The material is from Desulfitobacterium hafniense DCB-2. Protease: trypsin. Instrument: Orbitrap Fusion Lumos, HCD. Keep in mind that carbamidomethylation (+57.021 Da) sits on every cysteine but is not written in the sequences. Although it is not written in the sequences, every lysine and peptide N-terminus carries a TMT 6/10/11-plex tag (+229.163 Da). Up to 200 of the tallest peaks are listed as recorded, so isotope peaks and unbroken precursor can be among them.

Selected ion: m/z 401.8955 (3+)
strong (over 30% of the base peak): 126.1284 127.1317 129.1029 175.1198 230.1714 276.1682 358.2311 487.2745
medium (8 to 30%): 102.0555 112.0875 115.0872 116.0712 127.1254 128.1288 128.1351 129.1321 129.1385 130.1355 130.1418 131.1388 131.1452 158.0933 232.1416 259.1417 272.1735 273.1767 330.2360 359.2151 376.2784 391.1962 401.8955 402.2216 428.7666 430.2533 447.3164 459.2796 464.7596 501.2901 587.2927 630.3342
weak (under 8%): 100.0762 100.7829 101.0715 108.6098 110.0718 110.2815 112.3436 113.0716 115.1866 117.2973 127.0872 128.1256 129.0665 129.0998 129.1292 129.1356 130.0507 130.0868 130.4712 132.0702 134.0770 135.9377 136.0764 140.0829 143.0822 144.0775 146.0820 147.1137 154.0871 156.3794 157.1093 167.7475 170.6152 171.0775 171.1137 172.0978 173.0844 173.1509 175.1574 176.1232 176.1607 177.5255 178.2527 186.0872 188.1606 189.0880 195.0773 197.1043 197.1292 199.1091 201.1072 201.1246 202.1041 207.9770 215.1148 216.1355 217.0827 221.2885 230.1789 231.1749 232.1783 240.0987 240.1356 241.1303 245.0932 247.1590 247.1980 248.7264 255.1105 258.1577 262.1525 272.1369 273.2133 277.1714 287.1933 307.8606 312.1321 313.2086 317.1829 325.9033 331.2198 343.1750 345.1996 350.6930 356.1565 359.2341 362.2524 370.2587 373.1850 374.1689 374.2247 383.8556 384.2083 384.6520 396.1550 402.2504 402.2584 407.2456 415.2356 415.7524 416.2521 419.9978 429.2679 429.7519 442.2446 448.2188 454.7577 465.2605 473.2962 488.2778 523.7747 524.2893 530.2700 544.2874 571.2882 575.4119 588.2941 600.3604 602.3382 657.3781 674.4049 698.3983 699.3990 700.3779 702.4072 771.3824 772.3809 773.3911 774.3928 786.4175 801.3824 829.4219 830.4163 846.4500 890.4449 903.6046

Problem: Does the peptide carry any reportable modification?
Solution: No modifications to list.

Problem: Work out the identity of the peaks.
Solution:
175.1198  y1
276.1682  y2
391.1962  y3
846.4500  y7
358.2311  b1
487.2745  b2
600.3604  b3
657.3781  b4
407.2456  b5++
464.7596  b6++
157.1093  y1-H2O
158.0933  y1-NH3
258.1577  y2-H2O
259.1417  y2-NH3
373.1850  y3-H2O
374.1689  y3-NH3
530.2700  y4-NH3
587.2927  y5-NH3
700.3779  y6-NH3
350.6930  y6-NH3++
829.4219  y7-NH3
330.2360  a1
459.2796  a2
401.8955  precursor+++
602.3382  precursor++
171.1137  internal LG
189.0880  internal DT-CO
217.0827  internal DT
272.1369  internal RD
442.2446  internal LGRD
101.0715  imm(Q)
102.0555  imm(E)
112.0875  imm(R-NH3)
230.1714  whole tag
126.1284  reporter ion
127.1254  reporter ion
127.1317  reporter ion
128.1256  reporter ion
128.1288  reporter ion
128.1351  reporter ion
129.1292  reporter ion
129.1321  reporter ion
129.1356  reporter ion
129.1385  reporter ion
130.1355  reporter ion
130.1418  reporter ion
131.1388  reporter ion
131.1452  reporter ion
176.1232  y1 M+1
231.1749  whole tag M+1
277.1714  y2 M+1
359.2341  b1 M+1
465.2605  b6++ M+1
488.2778  b2 M+1
588.2941  y5-NH3 M+1

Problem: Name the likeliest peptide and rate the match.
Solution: QELGRDTR [very high, 99%]